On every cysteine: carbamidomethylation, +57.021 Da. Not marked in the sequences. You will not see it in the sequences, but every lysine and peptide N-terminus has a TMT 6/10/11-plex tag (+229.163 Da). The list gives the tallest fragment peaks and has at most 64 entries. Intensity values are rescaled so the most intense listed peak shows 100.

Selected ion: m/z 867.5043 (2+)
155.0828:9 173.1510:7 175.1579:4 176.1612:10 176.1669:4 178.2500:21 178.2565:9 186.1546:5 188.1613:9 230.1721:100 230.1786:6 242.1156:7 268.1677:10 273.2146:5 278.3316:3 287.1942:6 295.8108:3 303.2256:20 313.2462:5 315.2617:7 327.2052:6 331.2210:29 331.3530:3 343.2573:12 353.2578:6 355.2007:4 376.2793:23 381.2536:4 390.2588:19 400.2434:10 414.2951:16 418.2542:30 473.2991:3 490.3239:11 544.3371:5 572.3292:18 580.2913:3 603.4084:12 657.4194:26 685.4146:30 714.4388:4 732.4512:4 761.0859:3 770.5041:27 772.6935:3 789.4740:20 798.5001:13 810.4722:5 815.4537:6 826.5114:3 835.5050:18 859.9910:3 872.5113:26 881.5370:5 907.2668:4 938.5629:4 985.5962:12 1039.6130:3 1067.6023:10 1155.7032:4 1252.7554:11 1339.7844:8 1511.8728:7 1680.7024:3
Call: TSPGLIM(+15.99)GELNK
Confidence: 99%
PTMs: oxidation on M7
Elemental formula: C70[13C]8H134N16[15N]2O23S
Calculated monoisotopic mass: 1732.9799 Da
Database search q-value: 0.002
Observed mass: 1732.994 Da
Order taken from the database: P3-G4
Marked peaks:
155.0828 9 ?
173.1510 7 ?
175.1579 4 ?
176.1612 10 ?
176.1669 4 ?
178.2500 21 ?
178.2565 9 ?
186.1546 5 ?
188.1613 9 ?
230.1721 100 cleaved tag
230.1786 6 ?
242.1156 7 internal SPG
268.1677 10 internal PGL
273.2146 5 ?
278.3316 3 ?
287.1942 6 ?
295.8108 3 ?
303.2256 20 a1+
313.2462 5 ?
315.2617 7 ?
327.2052 6 ?
331.2210 29 b1+
331.3530 3 ?
343.2573 12 ?
353.2578 6 ?
355.2007 4 internal SPGL
376.2793 23 y1+
381.2536 4 internal PGLI
390.2588 19 a2+
400.2434 10 b2-H2O+
414.2951 16 ?
418.2542 30 b2+
473.2991 3 y2-NH3+
490.3239 11 y2+
544.3371 5 a4+
572.3292 18 b4+
580.2913 3 ?
603.4084 12 y3+
657.4194 26 a5+
685.4146 30 b5+
714.4388 4 y4-H2O+
732.4512 4 y4+
761.0859 3 ?
770.5041 27 a6+
772.6935 3 ?
789.4740 20 y5+
798.5001 13 b6+
810.4722 5 ?
815.4537 6 ?
826.5114 3 ?
835.5050 18 precursor-CH4SO++
859.9910 3 ?
872.5113 26 y6-CH4SO+
881.5370 5 b7-CH4SO+
907.2668 4 ?
938.5629 4 b8-CH4SO+
985.5962 12 y7-CH4SO+
1039.6130 3 ?
1067.6023 10 b9-CH4SO+
1155.7032 4 y9-CH4SO+
1252.7554 11 y10-CH4SO+
1339.7844 8 y11-CH4SO+
1511.8728 7 ?
1680.7024 3 ?

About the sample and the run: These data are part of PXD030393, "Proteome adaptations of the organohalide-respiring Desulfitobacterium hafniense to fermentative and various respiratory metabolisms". This sample is of Desulfitobacterium hafniense DCB-2 origin. Cell pellets sonicated, SDS-solubilised, FASP digestion with Lys-C/trypsin, TMT10plex labelling, pooled, OFF-Gel fractionation into 12 fractions; nano RP C18 LC on Orbitrap Fusion Lumos, top-speed DDA with HCD. The sample: strain: DCB-2; material: cells; extract: OFF-Gel peptide fraction; fraction: 07. Proteins were cut into peptides with trypsin. Setup: Orbitrap Fusion Lumos, HCD.